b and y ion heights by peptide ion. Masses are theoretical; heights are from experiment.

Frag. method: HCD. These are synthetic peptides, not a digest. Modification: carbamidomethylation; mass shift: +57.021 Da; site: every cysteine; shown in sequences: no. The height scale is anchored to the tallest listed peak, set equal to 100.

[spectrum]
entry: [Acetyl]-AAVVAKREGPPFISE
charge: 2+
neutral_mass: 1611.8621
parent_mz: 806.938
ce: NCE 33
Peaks
[148.06, 5] y(1)
[185.09, 46] b(2)
[235.09, 16] y(2)
[284.16, 100] b(3)
[348.18, 2] y(3)
[383.23, 29] b(4)
[454.27, 5] b(5)
[559.82, 1] b(11)(2+)
[580.31, 2] y(10)(2+)
[592.30, 4] y(5)
[615.83, 3] y(11)(2+)
[633.35, 10] b(12)(2+)
[665.36, 5] y(12)(2+)
[689.35, 16] y(6)
[689.90, 5] b(13)(2+)
[714.90, 2] y(13)(2+)
[733.41, 4] b(14)(2+)
[750.41, 2] y(14)(2+)
[867.50, 5] b(8)
[924.53, 12] b(9)
[1021.58, 5] b(10)
[1031.52, 12] y(9)
[1159.61, 12] y(10)
[1230.65, 24] y(11)
[1265.70, 6] b(12)
[1329.72, 20] y(12)
[1378.78, 2] b(13)
[1428.78, 2] y(13)

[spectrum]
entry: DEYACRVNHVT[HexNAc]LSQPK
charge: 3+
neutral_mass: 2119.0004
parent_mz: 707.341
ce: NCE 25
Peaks
[244.17, 53] y(2)
[245.08, 39] b(2)
[372.22, 9] y(3)
[408.14, 7] b(3)
[459.26, 10] y(4)
[572.34, 7] y(5)
[573.24, 100] b(9)(2+)
[622.78, 87] b(10)(2+)
[821.42, 9] y(12)(2+)
[856.94, 22] y(13)(2+)
[876.47, 31] y(6)
[938.47, 35] y(14)(2+)
[1008.42, 22] b(8)

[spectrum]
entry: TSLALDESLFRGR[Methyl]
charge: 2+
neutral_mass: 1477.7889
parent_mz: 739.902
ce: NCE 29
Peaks
[189.09, 4] b(2)
[189.13, 6] y(1)
[246.16, 6] y(2)
[302.17, 12] b(3)
[373.21, 17] b(4)
[375.22, 17] y(6)(2+)
[439.75, 100] y(7)(2+)
[497.26, 4] y(8)(2+)
[589.32, 5] y(10)(2+)
[617.33, 11] b(11)(2+)
[645.86, 12] y(11)(2+)
[730.36, 14] b(7)
[749.44, 5] y(6)
[878.48, 11] y(7)
[993.51, 4] y(8)
[1106.60, 5] y(9)
[1290.72, 9] y(11)